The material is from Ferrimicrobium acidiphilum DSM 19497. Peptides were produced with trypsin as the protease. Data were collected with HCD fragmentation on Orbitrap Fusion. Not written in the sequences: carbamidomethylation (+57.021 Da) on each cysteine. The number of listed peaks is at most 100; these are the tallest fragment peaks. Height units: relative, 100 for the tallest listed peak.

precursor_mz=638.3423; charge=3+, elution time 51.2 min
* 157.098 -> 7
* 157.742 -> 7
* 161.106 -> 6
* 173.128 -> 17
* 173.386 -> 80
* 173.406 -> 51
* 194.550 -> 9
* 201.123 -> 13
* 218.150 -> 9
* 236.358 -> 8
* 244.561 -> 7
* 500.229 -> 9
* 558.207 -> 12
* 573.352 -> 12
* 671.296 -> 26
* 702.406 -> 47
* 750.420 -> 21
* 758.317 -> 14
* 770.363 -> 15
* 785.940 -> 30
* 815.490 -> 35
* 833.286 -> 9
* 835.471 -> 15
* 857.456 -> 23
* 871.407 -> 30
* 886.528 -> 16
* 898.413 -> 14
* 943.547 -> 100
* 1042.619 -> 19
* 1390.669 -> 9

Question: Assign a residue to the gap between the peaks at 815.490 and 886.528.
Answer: Taking the difference yields 71.038, in agreement with alanine (A), residue mass 71.037.

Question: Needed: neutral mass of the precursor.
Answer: Applying (m/z − 1.00728) × 3 yields 1912.005 Da.

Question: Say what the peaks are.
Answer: {"y9": 943.547, "y6": 702.406, "y7": 815.490, "b8": 871.407, "y10": 1042.619, "a2": 173.128, "y8": 886.528, "b7": 758.317, "b2": 201.123, "PEDSE internal": 558.207, "y2": 218.150, "VG internal": 157.098}

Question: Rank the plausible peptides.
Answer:
1. VTPEDSELVGAIEELLAK, 0.99

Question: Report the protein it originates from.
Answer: Glutathione peroxidase (gpx1, A0A0D8FS71), residues 145 to 162.